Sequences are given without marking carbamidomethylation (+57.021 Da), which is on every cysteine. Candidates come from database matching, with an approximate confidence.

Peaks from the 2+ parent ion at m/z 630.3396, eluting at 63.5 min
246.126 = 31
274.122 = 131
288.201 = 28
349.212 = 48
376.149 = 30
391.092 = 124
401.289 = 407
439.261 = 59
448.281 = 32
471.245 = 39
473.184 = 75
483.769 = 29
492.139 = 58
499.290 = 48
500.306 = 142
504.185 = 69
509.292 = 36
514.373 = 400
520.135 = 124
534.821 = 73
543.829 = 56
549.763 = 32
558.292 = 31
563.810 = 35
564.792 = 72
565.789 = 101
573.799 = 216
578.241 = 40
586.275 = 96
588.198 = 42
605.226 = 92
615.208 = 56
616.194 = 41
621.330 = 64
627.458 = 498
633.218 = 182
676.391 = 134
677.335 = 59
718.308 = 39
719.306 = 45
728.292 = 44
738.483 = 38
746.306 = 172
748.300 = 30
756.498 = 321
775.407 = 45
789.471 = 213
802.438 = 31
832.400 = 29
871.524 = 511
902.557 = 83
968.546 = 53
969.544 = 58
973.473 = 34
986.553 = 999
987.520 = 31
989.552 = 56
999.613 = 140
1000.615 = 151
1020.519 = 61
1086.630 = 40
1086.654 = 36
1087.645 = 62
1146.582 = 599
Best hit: ICDDELILIR - 99%
Mods: only the fixed ones | Elemental formula: C54H94N14O18S | Calculated monoisotopic mass: 1258.6591 Da | Cleavages seen: 8 of 9 | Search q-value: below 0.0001 | Observed mass: 1258.665 Da
Peak labels:
a2	246.13
b2	274.12
y2	288.20
internal CDD	391.09
y3	401.29
internal DELI	471.25
b4	504.19
y4	514.37
internal CDDE	520.14
y9-H2O²⁺	564.79
y9²⁺	573.80
a5	605.23
b5-H2O	615.21
p-H2O²⁺	621.33
y5	627.46
b5	633.22
a6	718.31
b6-H2O	728.29
y6-H2O	738.48
b6	746.31
y6	756.50
y7	871.52
y8-H2O	968.55
y8-H2O+i	969.54
y8	986.55
y9	1146.58

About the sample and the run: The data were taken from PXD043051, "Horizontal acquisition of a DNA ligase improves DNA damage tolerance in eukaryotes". Source organism: Adineta vaga. Sample details: material: whole animal soluble protein extract. The digest was prepared with trypsin. These spectra were measured on timsTOF Pro.